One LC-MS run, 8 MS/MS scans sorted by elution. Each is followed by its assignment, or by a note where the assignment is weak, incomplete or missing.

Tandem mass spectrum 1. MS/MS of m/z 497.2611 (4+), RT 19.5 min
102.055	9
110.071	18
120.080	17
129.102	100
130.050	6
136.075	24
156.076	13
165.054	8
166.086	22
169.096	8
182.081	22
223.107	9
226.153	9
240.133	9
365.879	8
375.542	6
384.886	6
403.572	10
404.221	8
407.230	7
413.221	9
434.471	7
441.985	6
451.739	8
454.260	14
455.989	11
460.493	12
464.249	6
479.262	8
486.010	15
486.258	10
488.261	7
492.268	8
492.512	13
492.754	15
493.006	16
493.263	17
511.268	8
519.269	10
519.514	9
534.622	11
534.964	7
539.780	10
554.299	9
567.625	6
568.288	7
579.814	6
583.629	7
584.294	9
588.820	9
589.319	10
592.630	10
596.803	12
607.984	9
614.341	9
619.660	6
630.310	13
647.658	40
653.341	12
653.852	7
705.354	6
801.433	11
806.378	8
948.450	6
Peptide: no confident match

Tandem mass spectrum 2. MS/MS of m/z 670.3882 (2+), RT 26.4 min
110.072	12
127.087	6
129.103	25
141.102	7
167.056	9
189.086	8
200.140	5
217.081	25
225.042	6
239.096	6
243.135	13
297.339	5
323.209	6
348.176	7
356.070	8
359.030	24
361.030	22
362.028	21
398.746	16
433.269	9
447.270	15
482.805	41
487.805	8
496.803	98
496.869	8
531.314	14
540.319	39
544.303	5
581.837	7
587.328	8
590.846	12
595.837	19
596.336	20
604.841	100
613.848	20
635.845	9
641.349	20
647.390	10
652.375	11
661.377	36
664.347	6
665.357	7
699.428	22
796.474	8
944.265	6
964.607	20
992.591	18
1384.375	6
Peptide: no peptide assigned

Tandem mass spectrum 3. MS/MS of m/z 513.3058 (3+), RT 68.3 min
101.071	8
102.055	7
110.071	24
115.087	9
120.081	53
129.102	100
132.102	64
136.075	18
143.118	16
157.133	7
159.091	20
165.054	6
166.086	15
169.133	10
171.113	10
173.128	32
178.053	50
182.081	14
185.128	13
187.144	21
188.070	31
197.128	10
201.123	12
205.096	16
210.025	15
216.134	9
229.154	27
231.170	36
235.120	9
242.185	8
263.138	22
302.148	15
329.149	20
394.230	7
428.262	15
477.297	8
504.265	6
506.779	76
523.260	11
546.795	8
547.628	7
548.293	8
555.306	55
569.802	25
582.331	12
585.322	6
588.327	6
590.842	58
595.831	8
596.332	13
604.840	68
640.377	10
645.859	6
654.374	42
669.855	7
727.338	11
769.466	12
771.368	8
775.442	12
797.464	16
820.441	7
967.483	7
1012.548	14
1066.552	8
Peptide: IKSAIRDNNPVVVL - 90%
PTMs: none
Backbone bonds with an ion: 6 of 13
Interpreted peaks:
101.071	8	?
102.055	7	?
110.071	24	?
115.087	9	?
120.081	53	?
129.102	100	?
132.102	64	y1
136.075	18	?
143.118	16	?
157.133	7	?
159.091	20	?
165.054	6	?
166.086	15	?
169.133	10	?
171.113	10	?
173.128	32	?
178.053	50	?
182.081	14	?
185.128	13	?
187.144	21	?
188.070	31	?
197.128	10	?
201.123	12	?
205.096	16	?
210.025	15	?
216.134	9	?
229.154	27	?
231.170	36	y2
235.120	9	?
242.185	8	b2
263.138	22	?
302.148	15	?
329.149	20	?
394.230	7	?
428.262	15	int(SAIR)
477.297	8	?
504.265	6	?
506.779	76	b9++
523.260	11	?
546.795	8	b10-NH3++
547.628	7	?
548.293	8	?
555.306	55	b10++
569.802	25	?
582.331	12	?
585.322	6	?
588.327	6	?
590.842	58	?
595.831	8	b11-H2O++
596.332	13	b11-NH3++
604.840	68	b11++
640.377	10	?
645.859	6	b12-NH3++
654.374	42	b12++
669.855	7	?
727.338	11	?
769.466	12	?
771.368	8	?
775.442	12	?
797.464	16	?
820.441	7	?
967.483	7	?
1012.548	14	b9
1066.552	8	?

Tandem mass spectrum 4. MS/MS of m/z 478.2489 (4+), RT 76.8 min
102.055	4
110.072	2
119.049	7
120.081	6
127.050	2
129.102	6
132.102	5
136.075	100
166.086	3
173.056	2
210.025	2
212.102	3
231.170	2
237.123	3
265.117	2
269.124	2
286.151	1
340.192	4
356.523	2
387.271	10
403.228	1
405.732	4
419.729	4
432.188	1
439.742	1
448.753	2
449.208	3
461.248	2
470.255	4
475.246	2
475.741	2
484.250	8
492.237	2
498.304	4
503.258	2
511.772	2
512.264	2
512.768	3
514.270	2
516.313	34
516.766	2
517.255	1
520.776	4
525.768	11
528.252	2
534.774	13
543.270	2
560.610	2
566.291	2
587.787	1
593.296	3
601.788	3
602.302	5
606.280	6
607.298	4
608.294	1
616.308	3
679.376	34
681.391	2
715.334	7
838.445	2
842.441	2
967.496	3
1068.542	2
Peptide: unassigned

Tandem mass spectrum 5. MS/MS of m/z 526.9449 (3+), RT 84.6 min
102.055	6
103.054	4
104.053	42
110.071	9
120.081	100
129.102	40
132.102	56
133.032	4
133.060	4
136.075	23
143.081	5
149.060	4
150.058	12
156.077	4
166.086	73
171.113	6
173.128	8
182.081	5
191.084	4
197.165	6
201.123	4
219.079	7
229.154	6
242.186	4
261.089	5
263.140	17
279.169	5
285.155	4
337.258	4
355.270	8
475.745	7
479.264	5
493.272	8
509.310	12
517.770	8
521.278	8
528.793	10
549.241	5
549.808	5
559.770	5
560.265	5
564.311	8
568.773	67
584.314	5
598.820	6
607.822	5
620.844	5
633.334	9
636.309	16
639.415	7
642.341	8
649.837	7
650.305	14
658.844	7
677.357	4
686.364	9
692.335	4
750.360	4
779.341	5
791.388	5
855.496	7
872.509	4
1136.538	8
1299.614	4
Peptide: KLIGNLSEKDMSML - 99%
PTMs: none
Backbone bonds with an ion: 7 of 13
Interpreted peaks:
102.055	6	immonium E
103.054	4	?
104.053	42	immonium M
110.071	9	?
120.081	100	?
129.102	40	?
132.102	56	y1
133.032	4	?
133.060	4	?
136.075	23	?
143.081	5	?
149.060	4	?
150.058	12	?
156.077	4	?
166.086	73	?
171.113	6	?
173.128	8	?
182.081	5	?
191.084	4	?
197.165	6	?
201.123	4	?
219.079	7	?
229.154	6	?
242.186	4	b2
261.089	5	?
263.140	17	y2
279.169	5	?
285.155	4	int(IGN)
337.258	4	b3-H2O
355.270	8	b3
475.745	7	?
479.264	5	?
493.272	8	?
509.310	12	b5-NH3
517.770	8	?
521.278	8	precursor-NH3+++
528.793	10	?
549.241	5	?
549.808	5	b10++
559.770	5	?
560.265	5	?
564.311	8	?
568.773	67	?
584.314	5	?
598.820	6	?
607.822	5	?
620.844	5	?
633.334	9	?
636.309	16	?
639.415	7	b6
642.341	8	?
649.837	7	b12-H2O++
650.305	14	?
658.844	7	b12++
677.357	4	?
686.364	9	?
692.335	4	?
750.360	4	?
779.341	5	?
791.388	5	?
855.496	7	b8
872.509	4	?
1136.538	8	?
1299.614	4	?

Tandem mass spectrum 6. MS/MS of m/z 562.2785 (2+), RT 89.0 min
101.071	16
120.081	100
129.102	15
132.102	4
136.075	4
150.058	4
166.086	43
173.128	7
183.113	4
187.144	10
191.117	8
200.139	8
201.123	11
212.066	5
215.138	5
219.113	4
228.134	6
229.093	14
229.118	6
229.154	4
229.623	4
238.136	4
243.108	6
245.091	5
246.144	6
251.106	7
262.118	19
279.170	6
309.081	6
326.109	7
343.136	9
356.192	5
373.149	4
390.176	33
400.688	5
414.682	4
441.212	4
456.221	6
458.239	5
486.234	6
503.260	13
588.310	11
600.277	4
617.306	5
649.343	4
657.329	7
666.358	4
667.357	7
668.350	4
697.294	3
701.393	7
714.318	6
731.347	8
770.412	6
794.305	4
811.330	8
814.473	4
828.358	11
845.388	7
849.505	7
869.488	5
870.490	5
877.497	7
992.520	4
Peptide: FNQINNNLF - 99%
PTMs: none
Backbone bonds with an ion: 7 of 8
Interpreted peaks:
101.071	16	immonium Q
120.081	100	immonium F
129.102	15	?
132.102	4	?
136.075	4	?
150.058	4	?
166.086	43	y1
173.128	7	?
183.113	4	?
187.144	10	?
191.117	8	?
200.139	8	int(IN-CO)
201.123	11	?
212.066	5	?
215.138	5	?
219.113	4	?
228.134	6	int(IN)
229.093	14	int(NN)
229.118	6	?
229.154	4	?
229.623	4	?
238.136	4	?
243.108	6	int(NQ)
245.091	5	b2-NH3
246.144	6	?
251.106	7	?
262.118	19	b2
279.170	6	y2
309.081	6	?
326.109	7	?
343.136	9	int(NNN)
356.192	5	int(NQI)
373.149	4	b3-NH3
390.176	33	b3
400.688	5	?
414.682	4	?
441.212	4	?
456.221	6	int(INNN)
458.239	5	?
486.234	6	b4-NH3
503.260	13	b4
588.310	11	?
600.277	4	b5-NH3
617.306	5	b5
649.343	4	?
657.329	7	?
666.358	4	?
667.357	7	?
668.350	4	?
697.294	3	?
701.393	7	?
714.318	6	b6-NH3
731.347	8	b6
770.412	6	?
794.305	4	?
811.330	8	?
814.473	4	?
828.358	11	b7-NH3
845.388	7	b7
849.505	7	?
869.488	5	?
870.490	5	?
877.497	7	?
992.520	4	?

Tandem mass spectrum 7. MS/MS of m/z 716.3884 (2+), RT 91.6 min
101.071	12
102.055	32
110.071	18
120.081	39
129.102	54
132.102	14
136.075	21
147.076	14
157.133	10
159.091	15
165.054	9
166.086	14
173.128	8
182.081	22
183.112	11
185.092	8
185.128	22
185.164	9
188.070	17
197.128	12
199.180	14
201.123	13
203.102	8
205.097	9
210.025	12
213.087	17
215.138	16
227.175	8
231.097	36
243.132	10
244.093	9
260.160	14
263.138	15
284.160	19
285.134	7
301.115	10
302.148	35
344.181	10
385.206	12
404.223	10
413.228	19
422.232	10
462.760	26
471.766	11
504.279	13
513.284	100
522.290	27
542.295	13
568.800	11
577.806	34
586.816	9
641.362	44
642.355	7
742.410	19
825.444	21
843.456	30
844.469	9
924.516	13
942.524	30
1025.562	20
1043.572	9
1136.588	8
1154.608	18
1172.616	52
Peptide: none found

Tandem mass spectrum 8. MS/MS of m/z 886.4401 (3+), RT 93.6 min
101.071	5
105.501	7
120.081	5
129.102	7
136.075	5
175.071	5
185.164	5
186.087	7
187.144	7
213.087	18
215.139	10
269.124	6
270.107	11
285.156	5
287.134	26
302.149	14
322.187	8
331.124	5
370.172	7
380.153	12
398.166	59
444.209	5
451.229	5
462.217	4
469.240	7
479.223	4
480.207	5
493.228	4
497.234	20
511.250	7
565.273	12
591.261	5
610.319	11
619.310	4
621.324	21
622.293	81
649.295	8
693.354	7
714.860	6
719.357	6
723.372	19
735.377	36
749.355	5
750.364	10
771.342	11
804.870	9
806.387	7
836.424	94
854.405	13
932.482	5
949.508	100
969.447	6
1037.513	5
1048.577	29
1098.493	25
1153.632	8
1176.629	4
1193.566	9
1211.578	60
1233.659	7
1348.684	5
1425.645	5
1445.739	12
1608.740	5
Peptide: no reliable match

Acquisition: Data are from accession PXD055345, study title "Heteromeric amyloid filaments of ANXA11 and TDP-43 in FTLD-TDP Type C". In terms of species, the sample is from Homo sapiens. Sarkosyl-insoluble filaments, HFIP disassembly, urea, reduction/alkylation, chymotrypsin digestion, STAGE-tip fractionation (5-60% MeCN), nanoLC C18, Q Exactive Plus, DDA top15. Recorded for this sample: material: prefrontal cortex, sarkosyl-insoluble filament extract; clinical group: FTLD-TDP type C; extract: sarkosyl-insoluble, chymotrypsin digest; fraction: 4. The enzyme used for digestion was chymotrypsin. For these measurements the instrument was Q Exactive Plus and fragmentation was done by HCD.